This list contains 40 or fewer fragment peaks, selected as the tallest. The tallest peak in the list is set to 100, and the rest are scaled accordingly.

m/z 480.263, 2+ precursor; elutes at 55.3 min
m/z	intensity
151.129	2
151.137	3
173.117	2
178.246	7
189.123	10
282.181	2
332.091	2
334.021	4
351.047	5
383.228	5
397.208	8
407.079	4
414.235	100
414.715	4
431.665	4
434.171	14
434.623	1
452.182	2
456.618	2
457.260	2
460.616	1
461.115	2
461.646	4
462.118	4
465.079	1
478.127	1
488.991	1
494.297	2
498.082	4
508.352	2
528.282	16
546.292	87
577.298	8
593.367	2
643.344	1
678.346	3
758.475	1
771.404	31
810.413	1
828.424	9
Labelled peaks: y2 (189.123) | b3 (282.181) | b4 (383.228) | y4-NH3 (397.208) | y4 (414.235) | b5-H2O (528.282) | b5 (546.292) | y5 (577.298) | b6 (643.344) | y6 (678.346) | b7 (771.404) | b8-H2O (810.413) | b8 (828.424)
Proposed peptides:
1. APITYPQGL - almost certain
Theoretical neutral mass: 958.5124 Da | Bonds covered: 6 of 8 | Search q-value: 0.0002 | Observed mass: 958.511 Da

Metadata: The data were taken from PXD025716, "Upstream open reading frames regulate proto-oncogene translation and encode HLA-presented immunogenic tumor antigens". The biological source of the sample is Homo sapiens. Sample details: material: CD34-enriched hematopoietic progenitor cells from mobilized blood; clinical group: benign (no hematological malignancy); extract: HLA class I peptides (W6/32 immunoaffinity); method: nano-LC-MS/MS, Orbitrap Fusion Lumos, CID, positive. Enzyme: none (no digestion step). Which fragmentation method? CID.